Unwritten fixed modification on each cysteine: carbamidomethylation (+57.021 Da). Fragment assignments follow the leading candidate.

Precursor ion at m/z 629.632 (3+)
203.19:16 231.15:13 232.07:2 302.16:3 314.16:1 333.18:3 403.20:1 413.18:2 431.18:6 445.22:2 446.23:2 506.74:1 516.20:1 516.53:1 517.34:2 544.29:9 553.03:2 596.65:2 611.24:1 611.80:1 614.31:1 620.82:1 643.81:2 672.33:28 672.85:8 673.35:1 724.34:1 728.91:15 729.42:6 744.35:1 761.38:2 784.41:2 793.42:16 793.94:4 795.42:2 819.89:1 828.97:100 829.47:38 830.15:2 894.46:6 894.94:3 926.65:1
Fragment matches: 672.33: y12^2+; 728.91: y13^2+ +I; 793.42: y14^2+ +E; 828.97: y15^2+ +A; 894.46: y16^2+ +M; 596.65: y16^3+; 231.15: b2 +VM; 302.16: b3 +A; 431.18: b4 +E; 544.29: b5 +I; 413.18: b4-H2O; 203.19: a2
What it could be:
#1 VMAEIGCNHMGNLEIAK (99%)
Molecular formula: C78H131N23O25S3; Backbone bonds with an ion: 5 of 16; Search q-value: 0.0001; Protein match: PseI/NeuA/B-like domain-containing protein (AB1Y20_020291, A0AB34JWN8); Organism: Prymnesium parvum

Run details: Species sampled: Prymnesium parvum. For digestion, trypsin was used. The instrument in this experiment was Orbitrap Fusion; ions were fragmented by CID. Expect fragment mass errors of up to 0.5 m/z.